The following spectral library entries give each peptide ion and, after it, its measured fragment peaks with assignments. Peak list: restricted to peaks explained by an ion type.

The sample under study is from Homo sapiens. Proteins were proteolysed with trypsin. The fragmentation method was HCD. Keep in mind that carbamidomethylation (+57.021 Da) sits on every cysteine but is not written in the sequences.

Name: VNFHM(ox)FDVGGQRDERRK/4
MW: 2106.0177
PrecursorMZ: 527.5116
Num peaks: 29
110.072 223 imm. H
120.081 123 imm. F
129.102 88 y1-H2O+
147.113 139 y1+
186.124 136 a2+
197.093 56 b2-NH3+
214.119 323 b2+
257.141 103 int FH-CO
285.135 91 int FH
294.683 999 y4++
400.890 519 y10+++
474.238 146 y15++++
498.247 103 b4+
502.743 194 y16++++
502.997 134 y16++++ M+1
511.511 248 p-CH4SO++++
511.764 320 p-CH4SO++++ M+1
537.272 122 y13+++
551.300 151 y9++
582.953 441 y14+++
592.324 87 y10-NH3++
600.837 163 y10++
631.978 303 y15+++
649.834 58 y11-NH3++
669.995 317 y16+++
670.326 466 y16+++ M+1
731.879 82 y12++
760.346 143 b13++
805.399 103 y13++
Estimated confidence: 99%

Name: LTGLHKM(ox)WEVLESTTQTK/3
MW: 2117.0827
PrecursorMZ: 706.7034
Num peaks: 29
101.071 227 imm. Q
102.055 217 imm. E
110.072 763 imm. H
129.102 999 y1-H2O+
130.086 207 y1-NH3+
147.113 295 y1+
159.091 232 imm. W
187.144 417 a2+
197.129 111 b2-H2O+
212.102 173 int TQ-H2O
215.139 356 b2+
230.113 151 int TQ
243.133 151 int LE
248.160 212 y2+
254.149 241 b3-H2O+
266.161 124 int HK
358.207 132 y3-H2O+
359.191 146 y3-NH3+
376.218 106 y3+
477.268 157 y4+
522.301 83 b5+
556.784 162 b9++
578.316 136 y5+
606.311 100 b10++
665.347 493 y6+
776.378 162 y7-H2O+
794.388 488 y7+
907.471 452 y8+
1006.549 168 y9+
Estimated confidence: 99%

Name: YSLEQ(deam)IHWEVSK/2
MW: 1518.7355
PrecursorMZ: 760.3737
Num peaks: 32
110.071 120 imm. H
129.102 426 y1-H2O+
130.086 133 y1-NH3+
136.075 685 imm. Y
147.112 375 y1+
173.128 73 int SL-CO
201.123 88 int SL
215.139 92 int LE-CO
223.106 384 a2+
234.145 681 y2+
243.133 306 int LE
251.102 406 b2+
333.214 195 y3+
346.175 405 b3-H2O+
372.180 120 int LEQ(deam)
462.253 134 y4+
493.230 139 b4+
552.258 146 int HWEV
635.324 808 y10++
648.333 593 y5+
678.841 359 y11++
735.357 91 b6+
751.374 310 p-H2O++
751.857 335 p-NH3++
785.396 999 y6+
872.420 151 b7+
898.481 487 y7+
1027.508 610 y8+
1156.561 541 y9+
1187.537 181 b9+
1269.647 180 y10+
1286.606 177 b10+
Estimated confidence: 99%